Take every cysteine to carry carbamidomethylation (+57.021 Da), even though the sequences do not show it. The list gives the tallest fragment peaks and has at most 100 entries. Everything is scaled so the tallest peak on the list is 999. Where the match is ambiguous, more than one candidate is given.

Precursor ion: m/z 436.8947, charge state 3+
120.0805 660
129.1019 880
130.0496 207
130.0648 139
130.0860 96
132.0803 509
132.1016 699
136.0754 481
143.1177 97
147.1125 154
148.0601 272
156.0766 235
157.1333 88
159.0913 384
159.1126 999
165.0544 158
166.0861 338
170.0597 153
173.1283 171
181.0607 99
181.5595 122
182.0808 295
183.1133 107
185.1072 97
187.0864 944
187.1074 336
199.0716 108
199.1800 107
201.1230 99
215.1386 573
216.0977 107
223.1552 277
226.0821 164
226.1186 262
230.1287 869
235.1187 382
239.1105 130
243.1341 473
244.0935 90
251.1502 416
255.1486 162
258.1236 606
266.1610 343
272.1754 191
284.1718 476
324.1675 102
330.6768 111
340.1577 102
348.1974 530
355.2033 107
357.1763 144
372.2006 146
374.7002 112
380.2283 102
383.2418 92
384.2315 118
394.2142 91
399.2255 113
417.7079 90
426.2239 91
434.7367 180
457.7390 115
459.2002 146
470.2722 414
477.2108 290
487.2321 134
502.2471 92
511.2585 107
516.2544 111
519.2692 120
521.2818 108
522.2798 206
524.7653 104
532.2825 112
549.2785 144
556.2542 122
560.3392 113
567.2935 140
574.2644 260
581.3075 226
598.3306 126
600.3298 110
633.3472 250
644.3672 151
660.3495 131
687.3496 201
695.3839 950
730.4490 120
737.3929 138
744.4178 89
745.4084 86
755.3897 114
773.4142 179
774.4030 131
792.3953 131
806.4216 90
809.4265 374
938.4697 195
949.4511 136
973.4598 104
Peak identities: 147.1125 is y1, 284.1718 is y2, 383.2418 is y3, 470.2722 is y4, 598.3306 is y5, 695.3839 is y6, 348.1974 is y6++, 809.4265 is y7, 938.4697 is y8, 258.1236 is b2, 129.1019 is y1-H2O, 130.0860 is y1-NH3, 266.1610 is y2-H2O, 581.3075 is y5-NH3, 792.3953 is y7-NH3, 230.1287 is a2, 324.1675 is int SVH, 357.1763 is int LEN, 549.2785 is int PQSVH, 159.0913 is immonium W
Best match: AWLENPQSVHK 0.99
PTMs: none
Precursor error: +0.0 ppm
Matched intensity: 31%
Backbone bonds with an ion: 9 of 10
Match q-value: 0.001
From protein: 2-oxoglutarate dehydrogenase-like, mitochondrial (OGDHL, Q9ULD0)
Position in protein: 58-68
Precursor neutral mass: 1307.662 Da
Residues whose order the peaks leave open: A1-W2

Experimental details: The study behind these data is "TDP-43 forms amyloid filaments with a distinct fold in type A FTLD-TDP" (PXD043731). This one is from Homo sapiens. The digestion used chymotrypsin. Instrument: Orbitrap Eclipse (fragmentation by HCD).